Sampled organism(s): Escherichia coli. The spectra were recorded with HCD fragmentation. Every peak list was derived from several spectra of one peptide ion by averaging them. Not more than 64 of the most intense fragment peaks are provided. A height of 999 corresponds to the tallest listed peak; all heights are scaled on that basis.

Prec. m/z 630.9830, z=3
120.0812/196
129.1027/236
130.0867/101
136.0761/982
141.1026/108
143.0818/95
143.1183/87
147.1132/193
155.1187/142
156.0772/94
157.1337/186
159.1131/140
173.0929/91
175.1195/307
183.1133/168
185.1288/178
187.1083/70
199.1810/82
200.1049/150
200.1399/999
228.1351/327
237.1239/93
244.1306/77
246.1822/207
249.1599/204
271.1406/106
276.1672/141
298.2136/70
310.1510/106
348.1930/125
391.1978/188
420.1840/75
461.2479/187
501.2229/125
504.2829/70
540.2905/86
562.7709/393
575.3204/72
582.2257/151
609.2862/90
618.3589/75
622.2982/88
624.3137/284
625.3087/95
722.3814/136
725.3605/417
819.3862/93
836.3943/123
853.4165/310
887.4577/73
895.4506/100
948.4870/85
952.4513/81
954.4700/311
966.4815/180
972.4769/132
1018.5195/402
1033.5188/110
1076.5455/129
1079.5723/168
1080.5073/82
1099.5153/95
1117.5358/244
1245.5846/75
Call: NIYLAAQYTQTYNATR
Estimated confidence: 0.99
Next best: none in contention
Chemical formula: C84H127N23O27
Matched intensity: 54%
Source protein: Outer membrane porin C (ompC, P06996)
Organism: Escherichia coli
Ions assigned:
* 136.0761 = imm. Y
* 143.0818 = internal-AA
* 157.1337 = internal-LA-CO
* 173.0929 = internal-AT
* 175.1195 = y1
* 185.1288 = internal-LA
* 200.1049 = internal-AQ
* 200.1399 = a2
* 228.1351 = b2
* 271.1406 = internal-AAQ
* 276.1672 = y2
* 348.1930 = internal-YLA
* 391.1978 = b3
* 461.2479 = y4
* 504.2829 = b4
* 575.3204 = b5
* 624.3137 = y5
* 625.3087 = parent-NH3 3+
* 725.3605 = y6
* 836.3943 = y7-NH3
* 853.4165 = y7
* 954.4700 = y8
* 1099.5153 = y9-H2O
* 1117.5358 = y9
* 1245.5846 = y10